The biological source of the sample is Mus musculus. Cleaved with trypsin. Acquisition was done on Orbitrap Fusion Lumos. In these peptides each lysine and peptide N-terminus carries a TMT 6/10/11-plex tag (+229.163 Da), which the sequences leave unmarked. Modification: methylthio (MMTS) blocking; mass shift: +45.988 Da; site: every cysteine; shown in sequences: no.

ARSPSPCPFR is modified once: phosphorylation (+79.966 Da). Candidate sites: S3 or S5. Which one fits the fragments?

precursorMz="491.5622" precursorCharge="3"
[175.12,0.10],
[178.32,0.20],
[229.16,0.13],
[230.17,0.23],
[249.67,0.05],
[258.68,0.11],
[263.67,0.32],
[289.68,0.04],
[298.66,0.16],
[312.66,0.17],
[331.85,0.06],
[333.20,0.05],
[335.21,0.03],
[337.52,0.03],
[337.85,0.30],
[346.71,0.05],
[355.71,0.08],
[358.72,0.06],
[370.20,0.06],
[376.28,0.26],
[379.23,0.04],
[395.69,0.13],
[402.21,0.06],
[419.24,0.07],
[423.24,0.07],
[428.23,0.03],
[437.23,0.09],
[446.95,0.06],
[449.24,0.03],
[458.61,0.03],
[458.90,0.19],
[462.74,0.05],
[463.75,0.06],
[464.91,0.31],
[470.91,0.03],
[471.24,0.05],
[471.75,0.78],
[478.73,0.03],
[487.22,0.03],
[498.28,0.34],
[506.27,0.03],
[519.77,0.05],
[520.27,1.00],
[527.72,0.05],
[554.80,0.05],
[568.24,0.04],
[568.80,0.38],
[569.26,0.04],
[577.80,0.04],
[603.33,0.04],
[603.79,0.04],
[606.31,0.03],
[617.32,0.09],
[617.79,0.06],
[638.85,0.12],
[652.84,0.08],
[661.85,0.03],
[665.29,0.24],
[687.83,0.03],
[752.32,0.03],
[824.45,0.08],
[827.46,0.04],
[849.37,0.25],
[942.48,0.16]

Position of the modification: S3. Written out: ARS[Phospho]PSPCPFR. Agreement with b3++ at 312.66, y6+ at 752.32 and y7+ at 849.37 is found for S3 but not for S5.

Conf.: 0.99
Marked peaks:
175.12: y1+
229.16: b2++
230.17: intact tag
263.67: b3-H3PO4++
312.66: b3++
355.71: b5-H3PO4++
395.69: b5-H2O++
402.21: y3-NH3+
419.24: y3+
458.90: p-H3PO4+++
478.73: b7-H3PO4++
527.72: b7++
568.24: y4+
665.29: y5+
752.32: y6+
849.37: y7+